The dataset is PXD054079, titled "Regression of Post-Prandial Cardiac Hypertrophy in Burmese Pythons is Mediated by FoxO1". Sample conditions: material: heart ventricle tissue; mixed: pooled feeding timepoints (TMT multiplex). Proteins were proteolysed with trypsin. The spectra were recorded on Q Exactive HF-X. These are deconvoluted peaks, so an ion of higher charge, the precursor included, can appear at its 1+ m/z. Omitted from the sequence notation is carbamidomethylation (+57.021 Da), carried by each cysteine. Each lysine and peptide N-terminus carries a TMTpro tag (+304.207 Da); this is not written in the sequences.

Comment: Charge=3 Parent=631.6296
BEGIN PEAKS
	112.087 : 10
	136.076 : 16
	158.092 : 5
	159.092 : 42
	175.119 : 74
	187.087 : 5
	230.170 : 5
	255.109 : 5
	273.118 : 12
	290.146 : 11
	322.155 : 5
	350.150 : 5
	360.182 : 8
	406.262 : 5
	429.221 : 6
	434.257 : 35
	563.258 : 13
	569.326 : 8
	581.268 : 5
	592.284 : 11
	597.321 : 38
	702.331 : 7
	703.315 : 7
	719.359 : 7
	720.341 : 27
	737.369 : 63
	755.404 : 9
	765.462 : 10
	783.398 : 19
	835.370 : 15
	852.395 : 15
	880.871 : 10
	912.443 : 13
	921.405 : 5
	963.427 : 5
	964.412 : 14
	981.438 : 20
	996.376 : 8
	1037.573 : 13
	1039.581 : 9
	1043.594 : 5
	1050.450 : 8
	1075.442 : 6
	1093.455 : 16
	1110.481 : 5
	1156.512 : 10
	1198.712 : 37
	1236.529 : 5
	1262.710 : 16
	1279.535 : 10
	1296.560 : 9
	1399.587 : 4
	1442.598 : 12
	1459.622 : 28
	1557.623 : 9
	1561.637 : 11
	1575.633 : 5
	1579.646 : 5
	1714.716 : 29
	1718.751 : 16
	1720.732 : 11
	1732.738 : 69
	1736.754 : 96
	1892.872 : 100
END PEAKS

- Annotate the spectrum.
  175.12 (y1) | 290.15 (y2) | 737.37 (y5) | 852.40 (y6) | 981.44 (y7) | 1110.48 (y8) | 1296.56 (y9) | 1459.62 (y10) | 434.26 (b1) | 597.32 (b2) | 783.40 (b3) | 912.44 (b4) | 1156.51 (b6) | 1718.75 (b10) | 158.09 (y1-NH3) | 273.12 (y2-NH3) | 429.22 (y3-NH3) | 592.28 (y4-NH3) | 719.36 (y5-H2O) | 720.34 (y5-NH3) | 360.18 (y5-H2O^2+) | 835.37 (y6-NH3) | 963.43 (y7-H2O) | 964.41 (y7-NH3) | 1093.46 (y8-NH3) | 1279.54 (y9-NH3) | 1442.60 (y10-NH3) | 406.26 (a1) | 569.33 (a2) | 755.40 (a3) | 1892.87 (parent) | 322.16 (int YW-CO) | 350.15 (int YW) | 563.26 (int DQYR) | 112.09 (R-NH3 immonium) | 136.08 (Y immonium) | 159.09 (W immonium)

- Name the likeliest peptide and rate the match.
  1) EYWEEDQYRDR, very strong

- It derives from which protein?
  Cell surface glycoprotein MUC18 (MCAM, A0A9F2WK63), residues 51 to 61.

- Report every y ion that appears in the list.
  y1, y2, y5, y6, y7, y8, y9 and y10.

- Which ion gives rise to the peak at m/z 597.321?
  Peak at m/z 597.321, assigned b2: the first 2 residues (EY), charge 1+.

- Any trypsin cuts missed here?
  The chain stayed uncut after R9, which makes 1.